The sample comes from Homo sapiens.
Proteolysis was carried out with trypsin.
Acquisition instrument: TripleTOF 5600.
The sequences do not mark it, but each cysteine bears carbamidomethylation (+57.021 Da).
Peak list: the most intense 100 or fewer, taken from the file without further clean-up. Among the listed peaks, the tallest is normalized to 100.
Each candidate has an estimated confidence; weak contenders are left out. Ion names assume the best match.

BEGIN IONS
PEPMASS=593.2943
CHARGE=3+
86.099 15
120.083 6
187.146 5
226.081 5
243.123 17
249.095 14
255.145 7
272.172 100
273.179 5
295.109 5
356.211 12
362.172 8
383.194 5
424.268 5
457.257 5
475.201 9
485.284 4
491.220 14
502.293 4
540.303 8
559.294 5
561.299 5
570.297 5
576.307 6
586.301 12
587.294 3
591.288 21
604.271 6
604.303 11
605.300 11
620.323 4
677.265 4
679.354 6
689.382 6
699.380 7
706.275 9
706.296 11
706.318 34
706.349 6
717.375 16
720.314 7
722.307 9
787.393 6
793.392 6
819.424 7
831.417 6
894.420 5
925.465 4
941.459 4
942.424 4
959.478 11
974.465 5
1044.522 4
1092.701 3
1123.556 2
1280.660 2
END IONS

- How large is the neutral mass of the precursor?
  (m/z − 1.00728) × 3 = 1776.861 Da.

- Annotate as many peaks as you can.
  272.172 → y2 +PR
591.288 → y5 +GFD
706.318 → y6 +D
249.095 → b2 +TM[Oxidation]
362.172 → b3 +L
491.220 → b4 +E
604.303 → b5 +L
717.375 → b6 +I
831.417 → b7 +N
959.478 → b8 +Q
255.145 → y2-17
540.303 → b5-64
586.301 → b5-18
699.380 → b6-18
941.459 → b8-18
576.307 → a5
587.294 → p-18^3+
86.099 → L/I immonium
120.083 → F immonium

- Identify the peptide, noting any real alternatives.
  - TM[Oxidation]LELINQLDGFDPR, 0.99

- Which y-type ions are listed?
  y2, y5 and y6.